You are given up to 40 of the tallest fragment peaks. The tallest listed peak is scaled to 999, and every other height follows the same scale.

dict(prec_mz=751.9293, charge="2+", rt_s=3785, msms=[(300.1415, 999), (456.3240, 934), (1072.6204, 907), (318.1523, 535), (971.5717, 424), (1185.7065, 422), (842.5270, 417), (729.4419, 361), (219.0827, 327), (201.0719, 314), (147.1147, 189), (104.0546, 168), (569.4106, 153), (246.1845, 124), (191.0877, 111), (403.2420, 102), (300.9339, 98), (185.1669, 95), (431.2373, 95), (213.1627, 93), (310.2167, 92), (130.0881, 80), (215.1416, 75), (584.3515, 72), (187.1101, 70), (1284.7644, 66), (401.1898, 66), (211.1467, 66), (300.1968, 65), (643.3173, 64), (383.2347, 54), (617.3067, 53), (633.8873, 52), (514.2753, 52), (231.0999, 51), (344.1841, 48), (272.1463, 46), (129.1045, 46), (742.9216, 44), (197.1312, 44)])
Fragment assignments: y1 +K (147.1147); y2 +V (246.1845); y4 +PL (456.3240); y5 +L (569.4106); y6 +C[+57.0215] (729.4419); y7 +L (842.5270); y8 +E (971.5717); y9 +T (1072.6204); y10 +L (1185.7065); y11 +V (1284.7644); b2 +MS (219.0827); b3 +V (318.1523); b4 +L (431.2373); y1-H2O (129.1045); y1-NH3 (130.0881); y10-H2O++ (584.3515); y11-H2O++ (633.8873); b2-H2O (201.0719); b3-H2O (300.1415); b5-H2O (514.2753); b6-H2O (643.3173); a2 (191.0877); a4 (403.2420); precursor-H2O++ (742.9216); int VL-CO (185.1669); int SV (187.1101); int LT-H2O (197.1312); int LP (211.1467); int VL (213.1627); int LT (215.1416); int TE (231.0999); int SVL (300.1968); int PLV (310.2167); int LTE (344.1841); imm. M (104.0546)
Proposed sequence: MSVLTELC[+57.0215]LPLVK
Confidence: 99%
Elemental formula: C67H119N15O19S2; Monoisotopic mass: 1501.8248 Da; Share of listed intensity explained: 96%; Backbone bonds with an ion: 10 of 12; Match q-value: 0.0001; Source protein: Ribosomal RNA small subunit methyltransferase G (rsmG, A0AAW9JVH6); Location: 153-165; Residues the ladder does not order: M1-S2, P10-L11

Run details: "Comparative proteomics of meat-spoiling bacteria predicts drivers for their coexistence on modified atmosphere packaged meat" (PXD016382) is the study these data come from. Sample conditions: material: bacterial cells; medium: meat simulation medium; time: exponential growth phase. Proteins were subjected to digestion with trypsin. Mass spectrometer: Q Exactive HF-X. Fragmentation method: HCD.